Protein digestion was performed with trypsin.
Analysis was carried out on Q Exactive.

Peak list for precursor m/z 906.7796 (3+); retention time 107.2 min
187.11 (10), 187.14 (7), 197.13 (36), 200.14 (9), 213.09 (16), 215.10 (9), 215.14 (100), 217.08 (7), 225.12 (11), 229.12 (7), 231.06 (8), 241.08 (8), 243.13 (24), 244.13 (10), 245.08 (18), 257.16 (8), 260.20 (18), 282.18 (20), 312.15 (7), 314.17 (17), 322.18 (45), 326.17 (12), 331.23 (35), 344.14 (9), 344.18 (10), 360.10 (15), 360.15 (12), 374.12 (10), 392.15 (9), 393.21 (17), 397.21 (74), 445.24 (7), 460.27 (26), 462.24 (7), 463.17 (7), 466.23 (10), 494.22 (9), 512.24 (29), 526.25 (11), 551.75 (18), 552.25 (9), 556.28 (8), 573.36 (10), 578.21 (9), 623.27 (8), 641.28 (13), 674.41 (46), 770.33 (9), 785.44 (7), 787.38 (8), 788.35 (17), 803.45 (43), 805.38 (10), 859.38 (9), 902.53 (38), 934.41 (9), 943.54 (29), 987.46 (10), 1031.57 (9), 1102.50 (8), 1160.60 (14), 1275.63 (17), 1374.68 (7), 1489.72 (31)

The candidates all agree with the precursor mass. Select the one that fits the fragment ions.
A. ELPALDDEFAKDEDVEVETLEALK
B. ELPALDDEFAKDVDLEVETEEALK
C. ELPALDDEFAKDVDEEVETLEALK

Choice C (ELPALDDEFAKDVDEEVETLEALK). A count of matched b and y ions gives 11 for A, 8 for B and 13 for C.

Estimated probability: 0.99
Ion assignments: 215.14: a2, 397.21: int(PALD), 674.41: y6, 322.18: b3-H2O, 803.45: y7, 902.53: y8, 331.23: y3, 1489.72: y13, 512.24: int(PALDD), 460.27: y4, 243.13: b2, 282.18: int(LPA), 260.20: y2, 245.08: int(DE), 393.21: b4-H2O, 314.17: int(LEA), 1275.63: y11, 360.10: int(DDE), 1160.60: y10, 641.28: int(PALDDE), 326.17: int(ETL-H2O), 225.12: b2-H2O, 344.18: int(ETL), 374.12: int(DEE), 573.36: y5, 244.13: int(KD), 187.11: int(DV-CO), 392.15: int(DEF), 344.14: int(LDD), 1031.57: y9, 200.14: int(AK), 215.10: int(DV), 231.06: int(DD), 785.44: y7-H2O, 217.08: int(DE-CO), 1374.68: y12, 462.24: int(FAKD), 229.12: int(LD)